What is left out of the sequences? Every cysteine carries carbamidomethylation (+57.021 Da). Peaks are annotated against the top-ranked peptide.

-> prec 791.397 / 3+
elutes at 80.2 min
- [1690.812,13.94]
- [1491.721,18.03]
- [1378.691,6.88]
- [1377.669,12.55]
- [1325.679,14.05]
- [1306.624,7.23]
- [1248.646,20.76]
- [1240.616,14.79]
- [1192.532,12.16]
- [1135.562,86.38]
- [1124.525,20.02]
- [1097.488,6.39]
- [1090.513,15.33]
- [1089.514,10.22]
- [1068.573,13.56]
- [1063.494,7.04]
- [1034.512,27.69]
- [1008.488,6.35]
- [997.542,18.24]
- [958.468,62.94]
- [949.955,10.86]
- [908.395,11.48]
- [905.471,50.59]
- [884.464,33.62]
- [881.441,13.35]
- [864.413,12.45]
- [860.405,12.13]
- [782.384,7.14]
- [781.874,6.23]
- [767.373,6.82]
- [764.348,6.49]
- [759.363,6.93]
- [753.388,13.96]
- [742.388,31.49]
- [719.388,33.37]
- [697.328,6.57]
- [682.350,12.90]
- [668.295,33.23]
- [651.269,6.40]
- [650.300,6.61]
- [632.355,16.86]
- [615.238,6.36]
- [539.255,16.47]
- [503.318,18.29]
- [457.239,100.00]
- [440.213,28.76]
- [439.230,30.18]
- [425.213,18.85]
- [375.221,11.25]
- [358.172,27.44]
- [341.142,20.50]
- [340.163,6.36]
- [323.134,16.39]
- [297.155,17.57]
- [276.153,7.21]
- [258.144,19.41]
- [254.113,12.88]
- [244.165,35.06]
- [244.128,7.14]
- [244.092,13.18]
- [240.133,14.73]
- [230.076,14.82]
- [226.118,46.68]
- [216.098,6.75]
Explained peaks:
  276.153 y2
  375.221 y3
  503.318 y4
  632.355 y5
  719.388 y6
  905.471 y7
  1034.512 y8
  1135.562 y9
  1248.646 y10
  1377.669 y11
  1491.721 y12
  1690.812 y14
  958.468 y16^2
  230.076 b2
  358.172 b3
  457.239 b4
  682.350 b6
  753.388 b7
  881.441 b8
  1124.525 b10
  258.144 y2-H2O
  949.955 y16-NH3^2
  340.163 b3-H2O
  341.142 b3-NH3
  439.230 b4-H2O
  440.213 b4-NH3
  864.413 b8-NH3
  216.098 internal-NE-CO
  226.118 internal-PQ
  244.092 internal-NE
  244.128 internal-DK
  297.155 internal-PQA
  425.213 internal-PQAQ
  539.255 internal-PQAQN
  668.295 internal-PQAQNE
Sequence: NDKVPQAQNEITEWSEKVEK 99%
Calculated monoisotopic mass: 2371.1656 Da | Backbone bonds with an ion: 16 of 19 | Protein: Sorting nexin-2 (MEDL_19186, A0A8S3R6G4) | Observed mass: 2371.169 Da | Residues the ladder does not order: N1-D2, P5-Q6, E19-K20

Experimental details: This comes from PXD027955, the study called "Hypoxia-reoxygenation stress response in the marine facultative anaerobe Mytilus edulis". The origin of the sample is Mytilus edulis. Experimental condition: material: digestive gland mitochondria; extract: phosphoprotein enrichment; treatment: hypoxia-reoxygenation (10 min anoxia, 15 min reoxygenation). The digest was prepared with trypsin. Instrument = Q Exactive.